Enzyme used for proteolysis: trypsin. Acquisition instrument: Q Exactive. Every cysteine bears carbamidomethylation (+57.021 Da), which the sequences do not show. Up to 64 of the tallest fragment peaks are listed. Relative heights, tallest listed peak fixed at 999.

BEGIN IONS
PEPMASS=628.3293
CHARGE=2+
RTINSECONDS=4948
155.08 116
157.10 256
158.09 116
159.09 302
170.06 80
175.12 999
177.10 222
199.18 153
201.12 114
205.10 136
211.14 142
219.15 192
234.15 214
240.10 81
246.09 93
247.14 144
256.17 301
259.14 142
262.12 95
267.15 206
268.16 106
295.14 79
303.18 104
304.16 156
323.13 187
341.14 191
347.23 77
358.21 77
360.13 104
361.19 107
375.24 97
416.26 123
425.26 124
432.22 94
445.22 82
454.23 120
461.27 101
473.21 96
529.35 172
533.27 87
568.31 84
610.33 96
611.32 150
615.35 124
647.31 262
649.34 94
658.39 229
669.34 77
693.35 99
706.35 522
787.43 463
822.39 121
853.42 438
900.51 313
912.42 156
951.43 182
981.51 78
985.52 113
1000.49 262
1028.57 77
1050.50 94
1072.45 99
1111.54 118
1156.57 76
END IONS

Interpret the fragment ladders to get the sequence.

A neutral mass of 1254.644 Da follows from the precursor at m/z 628.3293 with charge 2+.

For the y series, read from the C-terminus and start from water plus a proton (19.018):
y2 234.15: +215.13 = a mass that would fit K + S
y3 347.23: +113.08 = L/I
y4 461.27: +114.04 = N
y6 649.34: +188.07 = a mass that would fit G + M, or S + T
y7 706.35: +57.01 = G
y8 853.42: +147.07 = F
y9 1000.49: +147.07 = F
y11 1156.57: +156.08 = a mass that would fit G + V
From the end of the y ladder to the whole peptide (MH+): 99.08 = V

b series, N-terminal end first, starting from the mass of a proton (1.007):
b 157.10: +156.09 = a mass that would fit R, or G + V
b 256.17: +99.07 = V

b 157.10 plus y 1156.57 differs from the neutral mass plus two protons by 57.01 = G

What the steps support is VGVFFG<188.07>NL<215.13>; they leave the rest open. L is written for L/I.

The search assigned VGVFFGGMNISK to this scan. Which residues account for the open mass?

188.07: GM, 188.062 by calculation
215.13: SK, 215.127 by calculation
Its calculated mass is 1254.643 Da, and the precursor gives 1254.644.

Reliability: 99%
Interpreted peaks: 157.10 -> b2, 234.15 -> y2, 246.09 -> int. GGM, 256.17 -> b3, 262.12 -> int. FGG, 304.16 -> int. GVF, 347.23 -> y3, 360.13 -> int. GGMN, 461.27 -> y4, 649.34 -> y6, 706.35 -> y7, 853.42 -> y8, 1000.49 -> y9, 1156.57 -> y11